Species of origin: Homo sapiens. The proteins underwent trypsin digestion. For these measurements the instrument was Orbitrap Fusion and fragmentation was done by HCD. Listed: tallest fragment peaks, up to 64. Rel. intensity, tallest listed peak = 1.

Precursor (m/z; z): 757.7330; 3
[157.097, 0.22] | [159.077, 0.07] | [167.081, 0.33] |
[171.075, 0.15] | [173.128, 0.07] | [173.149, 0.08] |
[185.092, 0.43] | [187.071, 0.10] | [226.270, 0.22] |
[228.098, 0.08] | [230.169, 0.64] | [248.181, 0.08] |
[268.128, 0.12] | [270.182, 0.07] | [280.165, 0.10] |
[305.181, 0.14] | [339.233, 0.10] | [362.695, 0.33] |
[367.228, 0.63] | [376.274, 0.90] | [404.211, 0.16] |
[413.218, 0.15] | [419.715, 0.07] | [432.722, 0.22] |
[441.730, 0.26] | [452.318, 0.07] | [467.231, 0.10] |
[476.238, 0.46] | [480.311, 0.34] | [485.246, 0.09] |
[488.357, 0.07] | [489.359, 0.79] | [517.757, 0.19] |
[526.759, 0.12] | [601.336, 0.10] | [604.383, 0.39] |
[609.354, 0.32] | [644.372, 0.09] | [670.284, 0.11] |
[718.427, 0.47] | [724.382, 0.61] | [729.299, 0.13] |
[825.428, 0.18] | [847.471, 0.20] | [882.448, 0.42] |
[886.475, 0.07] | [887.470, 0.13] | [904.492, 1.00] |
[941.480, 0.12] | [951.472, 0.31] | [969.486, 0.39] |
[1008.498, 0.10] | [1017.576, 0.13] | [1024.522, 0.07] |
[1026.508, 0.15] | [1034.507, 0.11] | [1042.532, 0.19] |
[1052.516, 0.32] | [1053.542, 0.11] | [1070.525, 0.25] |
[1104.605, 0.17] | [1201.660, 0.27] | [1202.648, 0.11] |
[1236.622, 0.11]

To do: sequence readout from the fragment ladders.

The precursor sits at m/z 757.7330 with charge 3+, so the neutral mass is 2270.177 Da.

y ladder, starting at 19.018 for water plus a proton, read from the C-terminus:
y1 376.274: +357.256 = K(+229.16)
y2 489.359: +113.085 = L/I
y3 604.383: +115.024 = D
y4 718.427: +114.044 = N
y5 847.471: +129.044 = E
y6 904.492: +57.021 = G
y7 1017.576: +113.084 = L/I
y8 1104.605: +87.029 = S
y9 1201.660: +97.055 = P
Between the last y ion and the whole peptide (MH+): 1069.52 = a gap that this step does not resolve

The b ions, taken from the N-terminus, build up from a proton (1.007):
b1 367.228: +366.221 = H with the terminal +229.16
b2 480.311: +113.083 = L/I
b3 609.354: +129.043 = E
b4 724.382: +115.028 = D
b5 825.428: +101.046 = T
b6 882.448: +57.020 = G
b7 969.486: +87.038 = S
b8 1070.525: +101.039 = T

Sequence matched: [+229.1629]-HIEDTGSTPSIGENDLK[+229.1629] (theoretical mass 2270.180 Da). Telling L from I takes more than these masses.

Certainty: near certain
Assigned peaks: y1 at 376.274 | y2 at 489.359 | y3 at 604.383 | y4 at 718.427 | y5 at 847.471 | y6 at 904.492 | y7 at 1017.576 | y8 at 1104.605 | y9 at 1201.660 | y9^2+ at 601.336 | b1 at 367.228 | b2 at 480.311 | b3 at 609.354 | b3^2+ at 305.181 | b4 at 724.382 | b4^2+ at 362.695 | b5 at 825.428 | b5^2+ at 413.218 | b6 at 882.448 | b6^2+ at 441.730 | b7 at 969.486 | b7^2+ at 485.246 | b8 at 1070.525 | y6-H2O at 886.475 | y6-NH3 at 887.470 | b5-H2O^2+ at 404.211 | b6-H2O^2+ at 432.722 | b7-H2O at 951.472 | b7-H2O^2+ at 476.238 | b8-H2O at 1052.516 | b8-H2O^2+ at 526.759 | a1 at 339.233 | a2 at 452.318 | a8 at 1042.532 | internal-PS-CO at 157.097 | internal-TG at 159.077 | internal-PS-H2O at 167.081 | internal-PS at 185.092 | internal-GE at 187.071 | tag ion at 230.169